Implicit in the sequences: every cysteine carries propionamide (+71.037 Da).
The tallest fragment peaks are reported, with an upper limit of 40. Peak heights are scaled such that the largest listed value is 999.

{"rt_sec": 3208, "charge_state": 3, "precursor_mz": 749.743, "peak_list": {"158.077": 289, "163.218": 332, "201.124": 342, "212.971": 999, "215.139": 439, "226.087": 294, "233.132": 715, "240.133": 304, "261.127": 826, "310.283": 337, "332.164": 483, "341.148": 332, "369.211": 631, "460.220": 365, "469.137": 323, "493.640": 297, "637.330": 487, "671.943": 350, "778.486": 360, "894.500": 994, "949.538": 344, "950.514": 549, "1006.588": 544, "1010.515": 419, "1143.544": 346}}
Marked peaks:
778.486,y6
1006.588,y8
894.500,y15^2
261.127,b2
332.164,b3
460.220,b4
949.538,y16-H2O^2
233.132,a2
Peptide call: M(+15.99)LAQPLKDNDVEVYNIIKK [good, 90%]
Mods: oxidation on M1
Chemical formula: C100H167N25O31S
Intensity explained: 40%
Bonds covered: 5 of 18
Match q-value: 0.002
Protein's organism: Bos taurus

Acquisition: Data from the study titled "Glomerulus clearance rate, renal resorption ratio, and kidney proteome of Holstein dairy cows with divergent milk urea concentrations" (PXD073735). The sample comes from Bos taurus. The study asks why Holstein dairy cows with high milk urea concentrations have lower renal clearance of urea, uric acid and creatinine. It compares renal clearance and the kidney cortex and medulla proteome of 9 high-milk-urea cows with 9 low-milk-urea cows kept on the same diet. Peptides were generated by digestion with trypsin. Measurements were performed with Q Exactive HF as the instrument.